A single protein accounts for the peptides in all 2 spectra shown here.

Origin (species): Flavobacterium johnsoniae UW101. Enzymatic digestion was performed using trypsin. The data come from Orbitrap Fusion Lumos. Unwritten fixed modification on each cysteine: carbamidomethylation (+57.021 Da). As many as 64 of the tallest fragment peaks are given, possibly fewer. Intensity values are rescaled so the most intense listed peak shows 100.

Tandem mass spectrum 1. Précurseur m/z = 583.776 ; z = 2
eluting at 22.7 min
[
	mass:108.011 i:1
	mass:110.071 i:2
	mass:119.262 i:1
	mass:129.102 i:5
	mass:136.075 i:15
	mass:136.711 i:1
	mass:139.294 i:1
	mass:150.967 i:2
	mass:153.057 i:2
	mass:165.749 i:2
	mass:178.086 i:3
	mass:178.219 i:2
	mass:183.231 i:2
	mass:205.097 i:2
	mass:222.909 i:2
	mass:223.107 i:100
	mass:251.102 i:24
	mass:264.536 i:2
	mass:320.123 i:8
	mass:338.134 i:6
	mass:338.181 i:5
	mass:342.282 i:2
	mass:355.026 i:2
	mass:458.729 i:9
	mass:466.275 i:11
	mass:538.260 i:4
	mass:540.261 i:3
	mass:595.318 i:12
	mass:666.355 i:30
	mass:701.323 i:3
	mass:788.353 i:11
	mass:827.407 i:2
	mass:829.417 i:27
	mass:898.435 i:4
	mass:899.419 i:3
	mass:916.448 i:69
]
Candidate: SYSYAEYRK - 99%
Peak identities:
466.275: y3
595.318: y4
666.355: y5
829.417: y6
916.448: y7
458.729: y7++
540.261: y8++
251.102: b2
338.134: b3
129.102: y1-H2O
898.435: y7-H2O
899.419: y7-NH3
320.123: b3-H2O
223.107: a2
136.075: Imm-Y

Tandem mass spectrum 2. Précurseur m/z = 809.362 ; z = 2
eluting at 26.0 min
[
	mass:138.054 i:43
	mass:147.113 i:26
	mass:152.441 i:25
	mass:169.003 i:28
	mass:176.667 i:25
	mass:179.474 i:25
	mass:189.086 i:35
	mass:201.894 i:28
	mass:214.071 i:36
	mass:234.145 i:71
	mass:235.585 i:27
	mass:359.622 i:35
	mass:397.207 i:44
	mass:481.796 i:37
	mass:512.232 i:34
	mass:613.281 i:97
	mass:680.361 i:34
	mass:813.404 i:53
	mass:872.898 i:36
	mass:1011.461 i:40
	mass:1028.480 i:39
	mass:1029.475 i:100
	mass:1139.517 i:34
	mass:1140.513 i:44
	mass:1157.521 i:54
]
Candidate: STGSQQSESLTN[Deamidated]YSK - 99%
Peak identities:
147.113: y1
234.145: y2
397.207: y3
512.232: y4
613.281: y5
813.404: y7
1029.475: y9
1157.521: y10
189.086: b2
1011.461: y9-H2O
1139.517: y10-H2O
1140.513: y10-NH3

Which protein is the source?
Thioredoxin family protein (Fjoh_0571, A5FMG8).

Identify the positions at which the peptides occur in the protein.
SYSYAEYRK (12-20), STGSQQSESLTNYSK (31-45).

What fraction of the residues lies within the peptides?
Coverage: 24 of 205 residues, 12%.